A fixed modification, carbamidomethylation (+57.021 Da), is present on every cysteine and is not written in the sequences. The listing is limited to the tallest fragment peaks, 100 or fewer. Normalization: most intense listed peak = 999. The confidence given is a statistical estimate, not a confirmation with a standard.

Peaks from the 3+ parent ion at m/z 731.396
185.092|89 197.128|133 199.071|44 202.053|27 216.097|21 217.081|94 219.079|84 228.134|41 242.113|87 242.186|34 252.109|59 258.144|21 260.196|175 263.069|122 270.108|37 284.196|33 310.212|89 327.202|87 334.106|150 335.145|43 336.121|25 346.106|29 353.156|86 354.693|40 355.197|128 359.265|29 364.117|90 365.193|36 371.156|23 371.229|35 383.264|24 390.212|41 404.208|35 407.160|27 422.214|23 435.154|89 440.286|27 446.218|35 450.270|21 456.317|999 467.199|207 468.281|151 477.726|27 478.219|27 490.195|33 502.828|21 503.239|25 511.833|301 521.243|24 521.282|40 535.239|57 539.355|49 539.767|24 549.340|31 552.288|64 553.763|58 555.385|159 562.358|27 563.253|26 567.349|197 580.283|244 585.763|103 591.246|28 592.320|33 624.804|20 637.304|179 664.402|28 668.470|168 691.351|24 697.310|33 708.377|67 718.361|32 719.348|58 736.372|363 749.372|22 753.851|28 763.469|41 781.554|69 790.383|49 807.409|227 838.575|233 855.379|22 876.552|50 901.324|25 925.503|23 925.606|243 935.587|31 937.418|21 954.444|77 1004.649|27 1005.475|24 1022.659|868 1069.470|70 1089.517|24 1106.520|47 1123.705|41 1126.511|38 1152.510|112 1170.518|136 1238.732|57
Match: SQHNIGVAM[+15.9949]DTPSGLLVPVIK
Conf.: 0.99
Modified residues: oxidation on M9
Calculated monoisotopic mass: 2191.1671 Da
Explained intensity: 87%
Protein match: Dihydrolipoamide acetyltransferase component of pyruvate dehydrogenase complex (CTHT_0009610, G0S0D3)
Position in protein: 366-386
Stretches of unproven order: S1-Q2, I20-K21
Labelled peaks: {"y4": 456.317, "y10": 1022.659, "b7": 736.372, "y10(2+)": 511.833, "b5": 580.283, "y9": 925.606, "y8": 838.575, "b8": 807.409, "b4": 467.199, "internal-PSGLLV": 567.349, "b6": 637.304, "y2": 260.196, "y6": 668.470, "y5": 555.385, "internal-PSGLL": 468.281, "internal-AM[+15.9949]D": 334.106, "b11": 1170.518, "internal-VP": 197.128, "internal-PSGL": 355.197, "internal-M[+15.9949]D": 263.069, "b11-H2O": 1152.510, "b11(2+)": 585.763, "internal-DT": 217.081, "internal-M[+15.9949]DT": 364.117, "internal-LVP": 310.212, "internal-AM[+15.9949]DT": 435.154, "internal-PS": 185.092, "internal-PSG": 242.113, "b3": 353.156, "internal-AM[+15.9949]": 219.079, "b9": 954.444, "b10": 1069.470, "y7": 781.554, "a7": 708.377, "a5": 552.288, "internal-HN": 252.109, "b7-NH3": 719.348, "b10(2+)": 535.239, "y12": 1238.732, "b8-NH3": 790.383, "b11-CH4SO": 1106.520, "b2-NH3": 199.071, "b3-H2O": 335.145, "y11": 1123.705, "internal-NI": 228.134, "internal-HNI": 365.193, "internal-SGLL": 371.229, "b8(2+)": 404.208, "y2-H2O": 242.186, "b14-H2O(2+)": 697.310, "internal-GLL": 284.196, "b7-H2O": 718.361, "internal-M[+15.9949]DT-H2O": 346.106, "y3": 359.265, "b15-H2O(2+)": 753.851, "y11(2+)": 562.358, "b9(2+)": 477.726, "y10-H2O": 1004.649, "b5-NH3": 563.253, "internal-GLLV": 383.264, "b10-CH4SO": 1005.475, "internal-HNIG": 422.214, "b9-NH3": 937.418, "internal-SGL": 258.144, "b2": 216.097, "y10-H2O(2+)": 502.828}

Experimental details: Derived from Thermochaetoides thermophila. Recorded for this sample: material: purified mitochondrial complex I. Digestion of the proteins employed trypsin. Instrument: Orbitrap Fusion Lumos; fragmentation: HCD.